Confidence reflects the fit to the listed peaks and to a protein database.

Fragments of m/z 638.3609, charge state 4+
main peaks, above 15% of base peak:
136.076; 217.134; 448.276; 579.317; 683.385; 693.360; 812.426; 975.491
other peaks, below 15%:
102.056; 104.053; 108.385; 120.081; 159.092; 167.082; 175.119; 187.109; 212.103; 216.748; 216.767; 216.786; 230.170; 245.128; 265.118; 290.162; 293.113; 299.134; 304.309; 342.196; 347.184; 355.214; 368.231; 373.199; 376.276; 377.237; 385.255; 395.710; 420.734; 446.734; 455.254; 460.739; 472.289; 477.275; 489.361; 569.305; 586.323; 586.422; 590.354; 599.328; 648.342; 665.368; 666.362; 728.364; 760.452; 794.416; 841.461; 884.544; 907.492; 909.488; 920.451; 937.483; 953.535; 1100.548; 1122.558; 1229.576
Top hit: [+229.1629]-THIQMLPTLWSEPSNPLK[+229.1629]
Probability correct: 90%
Formula: C111[13C]8H190N26[15N]2O31S; Calculated mass: 2549.4082 Da; Intensity explained: 7%; Cleavages seen: 6 of 17; Protein: Immunoglobulin superfamily member 1 (Igsf1, Q925N6); Location: 192-209
Interpreted peaks: immonium E 102.056; immonium M 104.053; immonium W 159.092; whole tag 230.170; b_4++ 355.214; y_1 376.276; b_5++ 420.734; b_6++ 477.275; y_2 489.361; y_6 884.544; b_6 953.535
Apparently also in the isolation window: [+229.1629]-FAMNPFYEPNSPIR (3+, m/z 637.99): y_1 175.119; y_3 385.255; b_2 448.276; y_4 472.289; b_3 579.317; y_6 683.385; b_4 693.360; y_7 812.426; b_6 937.483; y_8 975.491; b_7 1100.548; y_9 1122.558

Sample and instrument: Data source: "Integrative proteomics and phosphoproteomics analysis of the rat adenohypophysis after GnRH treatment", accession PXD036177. The sample was obtained from Rattus norvegicus. Sample conditions: material: adenohypophysis; multiplexed conditions: negative control and GnRH (gonadorelin) treated. For digestion, trypsin was used. For these measurements the instrument was Q Exactive HF and fragmentation was done by HCD.